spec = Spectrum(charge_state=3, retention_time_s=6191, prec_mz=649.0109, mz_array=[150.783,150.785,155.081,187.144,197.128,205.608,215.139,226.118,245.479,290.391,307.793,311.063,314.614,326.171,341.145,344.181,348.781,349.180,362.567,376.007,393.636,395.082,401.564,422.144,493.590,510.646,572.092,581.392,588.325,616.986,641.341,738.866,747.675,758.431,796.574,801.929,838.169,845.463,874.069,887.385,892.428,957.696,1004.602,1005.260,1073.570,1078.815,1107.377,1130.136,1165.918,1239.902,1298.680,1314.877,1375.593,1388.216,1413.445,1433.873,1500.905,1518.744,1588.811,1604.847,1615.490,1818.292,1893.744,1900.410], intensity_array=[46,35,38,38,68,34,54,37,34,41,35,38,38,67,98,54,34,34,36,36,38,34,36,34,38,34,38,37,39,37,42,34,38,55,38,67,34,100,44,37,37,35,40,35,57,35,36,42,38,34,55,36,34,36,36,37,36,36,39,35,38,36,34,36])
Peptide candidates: {"LTEFGVPGADLSGIHYLR": "90%"}
Modified residues: none | Calculated monoisotopic mass: 1944.0105 Da | Error: +0.2 ppm | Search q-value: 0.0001 | Protein: monodehydroascorbate reductase (NADH) (CHLRE_17g712100v5, A0A2K3CPN0) | Measured neutral mass: 1944.011 Da
Ion assignments:
187.144,a2
197.128,b2-H2O
215.139,b2
226.118,internal PGA
326.171,b3-H2O
341.145,internal PGAD
344.181,b3
588.325,y4
758.431,y6
845.463,y7
1073.570,y9
1298.680,y12

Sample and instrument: Biological source: Chlamydomonas reinhardtii. Sample details: material: soluble secretome of mating gametes; extract: SDS-PAGE gel slice, tryptic digest. The proteins were cleaved with trypsin. Instrument: Orbitrap Fusion.